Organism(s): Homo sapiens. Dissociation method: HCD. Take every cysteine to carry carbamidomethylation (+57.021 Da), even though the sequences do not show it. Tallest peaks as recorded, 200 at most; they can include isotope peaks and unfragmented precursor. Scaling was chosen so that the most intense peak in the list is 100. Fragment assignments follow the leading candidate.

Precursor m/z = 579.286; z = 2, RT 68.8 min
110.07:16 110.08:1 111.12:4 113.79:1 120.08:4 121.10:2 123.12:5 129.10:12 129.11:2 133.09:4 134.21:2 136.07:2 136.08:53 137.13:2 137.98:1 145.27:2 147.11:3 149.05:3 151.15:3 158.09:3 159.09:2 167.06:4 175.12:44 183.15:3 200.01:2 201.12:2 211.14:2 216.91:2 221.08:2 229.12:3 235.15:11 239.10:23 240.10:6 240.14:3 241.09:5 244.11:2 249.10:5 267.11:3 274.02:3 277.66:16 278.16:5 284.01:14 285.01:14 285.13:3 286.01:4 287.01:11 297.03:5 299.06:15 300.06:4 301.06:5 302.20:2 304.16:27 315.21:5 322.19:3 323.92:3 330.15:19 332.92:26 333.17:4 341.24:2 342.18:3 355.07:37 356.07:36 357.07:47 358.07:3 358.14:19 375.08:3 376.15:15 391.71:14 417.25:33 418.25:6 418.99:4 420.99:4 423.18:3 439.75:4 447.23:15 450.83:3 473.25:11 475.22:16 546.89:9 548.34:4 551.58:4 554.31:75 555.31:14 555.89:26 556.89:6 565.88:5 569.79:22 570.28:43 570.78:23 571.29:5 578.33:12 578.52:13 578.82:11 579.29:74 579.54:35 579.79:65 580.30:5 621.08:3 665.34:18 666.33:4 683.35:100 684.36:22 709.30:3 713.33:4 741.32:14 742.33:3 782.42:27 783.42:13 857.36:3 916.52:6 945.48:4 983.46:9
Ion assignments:
ion	m/z
imm. H	110.07
imm. Y	136.08
y1-NH3	158.09
y1	175.12
int VE-CO	201.12
int VE	229.12
int EH-H2O	249.10
int EH	267.11
y4++	277.66
y4++ iso1	278.16
y2	304.16
y5-H2O++	333.17
y5++	342.18
b3-H2O	358.14
b3	376.15
y6++	391.71
y3	417.25
y3 iso1	418.25
a4	447.23
y7++	473.25
b4	475.22
y4	554.31
y4 iso1	555.31
p-H2O++	570.28
p-H2O++ iso1	570.78
p-H2O++ iso2	571.29
p++	579.29
p++ iso1	579.79
y5-H2O	665.34
y5	683.35
y5 iso1	684.36
a6	713.33
b6	741.32
b6 iso1	742.33
y6	782.42
y6 iso1	783.42
y7	945.48
b8	983.46
Interpretation: (pyro)-QTYVEHIER (high, 99%)
Elemental formula: C51H76N14O17
Matched intensity: 59%
Bonds covered: 7 of 8
Protein: C-Jun-amino-terminal kinase-interacting protein 3 (MAPK8IP3, Q9UPT6)
Position in protein: 173-181
Taxon: Homo sapiens
Order taken from the database: Q1-T2